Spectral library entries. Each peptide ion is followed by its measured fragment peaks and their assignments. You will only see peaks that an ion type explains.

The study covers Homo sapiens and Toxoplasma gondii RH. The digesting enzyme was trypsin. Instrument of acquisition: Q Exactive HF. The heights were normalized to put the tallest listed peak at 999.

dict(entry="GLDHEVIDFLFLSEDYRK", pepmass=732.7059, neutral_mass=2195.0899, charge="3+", msms=[
    (110.0718,30,"immonium H"),
    (120.0813,119,"immonium F"),
    (129.1026,32,"y1-H2O"),
    (136.0761,53,"immonium Y"),
    (143.1184,15,"a2"),
    (147.1133,32,"y1"),
    (201.1243,51,"internal-LS"),
    (229.1185,19,"internal-LD"),
    (466.2775,95,"y3"),
    (552.2450,56,"b5"),
    (581.3088,56,"y4"),
    (651.3119,126,"b6"),
    (797.3865,687,"y6"),
    (879.4213,296,"b8"),
    (910.4673,572,"y7"),
    (1026.4900,999,"b9"),
    (1057.5295,504,"y8"),
    (1139.5734,563,"b10")
])
ID confidence: very high

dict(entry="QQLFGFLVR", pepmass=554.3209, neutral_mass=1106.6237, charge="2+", msms=[
    (120.0813,88,"immonium F"),
    (158.0927,12,"y1-NH3"),
    (175.1194,67,"y1"),
    (233.1652,18,"internal-LF-CO"),
    (239.1143,70,"b2-H2O"),
    (240.0975,60,"b2-NH3"),
    (261.1599,16,"internal-LF"),
    (274.1880,13,"y2"),
    (318.1817,41,"internal-LFG"),
    (353.1819,53,"b3-NH3"),
    (370.2490,11,"y3-NH3"),
    (387.2746,44,"y3"),
    (465.2503,24,"internal-LFGF"),
    (534.3427,71,"y4"),
    (545.3157,169,"p-H2O++"),
    (574.3319,15,"y5-NH3"),
    (591.3632,594,"y5"),
    (703.3620,89,"b6-H2O"),
    (738.4314,907,"y6"),
    (851.5176,999,"y7"),
    (979.5734,126,"y8")
])
ID confidence: very high